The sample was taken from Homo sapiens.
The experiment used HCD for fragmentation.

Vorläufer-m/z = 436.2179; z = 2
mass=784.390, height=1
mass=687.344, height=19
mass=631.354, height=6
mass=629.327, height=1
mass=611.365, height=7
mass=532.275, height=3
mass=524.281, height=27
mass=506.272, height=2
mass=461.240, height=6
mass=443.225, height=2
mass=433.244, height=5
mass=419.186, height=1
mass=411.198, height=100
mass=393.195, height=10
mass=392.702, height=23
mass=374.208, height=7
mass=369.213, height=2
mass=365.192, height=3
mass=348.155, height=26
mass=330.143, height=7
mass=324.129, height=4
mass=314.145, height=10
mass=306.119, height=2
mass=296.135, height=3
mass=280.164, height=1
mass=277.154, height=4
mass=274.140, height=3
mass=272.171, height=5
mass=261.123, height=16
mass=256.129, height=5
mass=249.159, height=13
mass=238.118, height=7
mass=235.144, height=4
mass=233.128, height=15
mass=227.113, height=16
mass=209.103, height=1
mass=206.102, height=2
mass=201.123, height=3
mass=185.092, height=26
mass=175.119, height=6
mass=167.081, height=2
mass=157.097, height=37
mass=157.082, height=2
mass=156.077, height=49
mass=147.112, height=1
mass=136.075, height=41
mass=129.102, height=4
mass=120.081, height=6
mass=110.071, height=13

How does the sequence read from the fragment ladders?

The precursor sits at m/z 436.2179 with charge 2+, so the neutral mass is 870.421 Da.

y series, C-terminal end first, starting from the mass of water plus a proton (19.018):
y1 156.077: +137.059 = H
y2 227.113: +71.036 = A
y3 314.145: +87.032 = S
y4 411.198: +97.053 = P
y5 524.281: +113.083 = L/I
y6 687.344: +163.063 = Y
y7 784.390: +97.046 = P
Step from the last y ion to MH+: 87.04 = S

b series, N-terminal end first, starting from the mass of a proton (1.007):
b2 185.092: +184.085 = possibly P + S (order not shown)
b3 348.155: +163.063 = Y
b4 461.240: +113.085 = L/I

This spectrum was matched to SPYLPSAH, which has a computed mass of 870.424 Da. These steps cannot tell L from I.

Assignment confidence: 99%
Peak annotations:
| m/z | ion |
|---|---|
| 411.198 | y4 |
| 156.077 | y1 |
| 136.075 | imm. Y |
| 157.097 | a2 |
| 524.281 | y5 |
| 348.155 | b3 |
| 185.092 | b2 |
| 392.702 | y7 2+ |
| 687.344 | y6 |
| 261.123 | internal-PY |
| 227.113 | y2 |
| 233.128 | internal-PY-CO |
| 249.159 | internal-YL-CO |
| 110.071 | imm. H |
| 314.145 | y3 |
| 330.143 | b3-H2O |
| 374.208 | internal-PYL |
| 238.118 | internal-PSA-H2O |
| 461.240 | b4 |
| 433.244 | a4 |
| 256.129 | internal-PSA |
| 277.154 | internal-YL |
| 296.135 | y3-H2O |
| 206.102 | y4 2+ |
| 167.081 | b2-H2O |
| 369.213 | internal-LPSA |
| 443.225 | b4-H2O |
| 506.272 | y5-H2O |
| 209.103 | y2-H2O |
| 784.390 | y7 |
| 629.327 | internal-PYLPSA |